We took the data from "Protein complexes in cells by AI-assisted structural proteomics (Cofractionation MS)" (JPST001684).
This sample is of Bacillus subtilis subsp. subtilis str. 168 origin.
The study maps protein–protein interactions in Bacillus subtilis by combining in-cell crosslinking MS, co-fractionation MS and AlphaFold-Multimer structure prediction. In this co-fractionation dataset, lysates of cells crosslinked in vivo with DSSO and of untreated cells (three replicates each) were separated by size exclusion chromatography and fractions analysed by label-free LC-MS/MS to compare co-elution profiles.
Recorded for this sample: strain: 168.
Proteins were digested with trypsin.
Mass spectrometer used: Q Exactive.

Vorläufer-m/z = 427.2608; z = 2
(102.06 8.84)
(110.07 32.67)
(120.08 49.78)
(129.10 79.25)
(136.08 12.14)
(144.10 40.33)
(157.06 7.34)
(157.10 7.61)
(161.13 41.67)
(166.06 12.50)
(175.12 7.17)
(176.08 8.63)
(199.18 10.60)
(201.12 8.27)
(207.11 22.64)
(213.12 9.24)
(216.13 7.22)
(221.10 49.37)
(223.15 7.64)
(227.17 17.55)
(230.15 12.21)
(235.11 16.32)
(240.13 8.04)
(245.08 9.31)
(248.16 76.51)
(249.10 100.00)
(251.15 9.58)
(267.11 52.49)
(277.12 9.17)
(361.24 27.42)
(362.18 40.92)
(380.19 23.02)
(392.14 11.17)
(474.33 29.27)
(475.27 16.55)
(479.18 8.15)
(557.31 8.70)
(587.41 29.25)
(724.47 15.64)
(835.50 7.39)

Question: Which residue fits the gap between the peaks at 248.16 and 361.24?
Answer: The gap equals 113.08 and corresponds to leucine or isoleucine (L/I), which has a residue mass of 113.08.

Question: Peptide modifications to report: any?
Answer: The answer is no.

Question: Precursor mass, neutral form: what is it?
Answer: 852.507 Da, which is the difference m/z − 1.00728 multiplied by 2.

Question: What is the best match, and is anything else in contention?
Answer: IHELITK (high, 90%)

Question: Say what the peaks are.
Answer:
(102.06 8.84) [E immonium]
(110.07 32.67) [H immonium]
(120.08 49.78) [unknown]
(129.10 79.25) [y1-H2O]
(136.08 12.14) [unknown]
(144.10 40.33) [unknown]
(157.06 7.34) [unknown]
(157.10 7.61) [unknown]
(161.13 41.67) [unknown]
(166.06 12.50) [unknown]
(175.12 7.17) [unknown]
(176.08 8.63) [unknown]
(199.18 10.60) [unknown]
(201.12 8.27) [unknown]
(207.11 22.64) [unknown]
(213.12 9.24) [unknown]
(216.13 7.22) [unknown]
(221.10 49.37) [unknown]
(223.15 7.64) [a2]
(227.17 17.55) [unknown]
(230.15 12.21) [y2-H2O]
(235.11 16.32) [unknown]
(240.13 8.04) [unknown]
(245.08 9.31) [unknown]
(248.16 76.51) [y2]
(249.10 100.00) [unknown]
(251.15 9.58) [b2]
(267.11 52.49) [unknown]
(277.12 9.17) [unknown]
(361.24 27.42) [y3]
(362.18 40.92) [b3-H2O]
(380.19 23.02) [b3]
(392.14 11.17) [unknown]
(474.33 29.27) [y4]
(475.27 16.55) [b4-H2O]
(479.18 8.15) [unknown]
(557.31 8.70) [unknown]
(587.41 29.25) [unknown]
(724.47 15.64) [unknown]
(835.50 7.39) [unknown]

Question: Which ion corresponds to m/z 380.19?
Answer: m/z 380.19 is labelled b3, which refers to the first 3 residues (IHE), charge 1+.

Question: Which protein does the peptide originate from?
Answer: Locillomycin synthase A (locA, W6AYX1), residues 125 to 131.

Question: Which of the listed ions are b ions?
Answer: b2 and b3.